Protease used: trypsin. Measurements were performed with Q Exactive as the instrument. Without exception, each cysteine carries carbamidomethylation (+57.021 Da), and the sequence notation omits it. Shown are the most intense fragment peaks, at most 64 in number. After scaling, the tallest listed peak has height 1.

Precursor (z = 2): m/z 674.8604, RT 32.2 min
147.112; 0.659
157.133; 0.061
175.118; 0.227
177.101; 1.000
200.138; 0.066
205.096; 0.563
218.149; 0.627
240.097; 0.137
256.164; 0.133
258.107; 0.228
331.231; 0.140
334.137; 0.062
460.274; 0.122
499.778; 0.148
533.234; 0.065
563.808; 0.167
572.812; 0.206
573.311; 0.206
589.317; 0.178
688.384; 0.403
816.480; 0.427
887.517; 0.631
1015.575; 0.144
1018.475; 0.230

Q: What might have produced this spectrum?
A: GFEQAKVEELAK (99%)

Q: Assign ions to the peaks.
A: {"177.10": "a2", "147.11": "y1", "887.52": "y8", "218.15": "y2", "205.10": "b2", "816.48": "y7", "688.38": "y6", "1018.48": "b9", "258.11": "EQ internal", "573.31": "y10^2 M+1", "572.81": "y10^2", "589.32": "y5", "563.81": "y10-H2O^2", "499.78": "y9-NH3^2", "1015.58": "y9", "331.23": "y3", "240.10": "EQ-H2O internal", "460.27": "y4", "200.14": "y2-H2O", "533.23": "b5", "334.14": "b3"}

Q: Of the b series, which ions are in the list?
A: b2, b3, b5 and b9.

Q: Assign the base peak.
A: Identity of m/z 177.101: a2 - the first 2 residues (GF), charge 1+, minus CO.

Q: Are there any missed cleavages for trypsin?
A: 1 missed, following K6.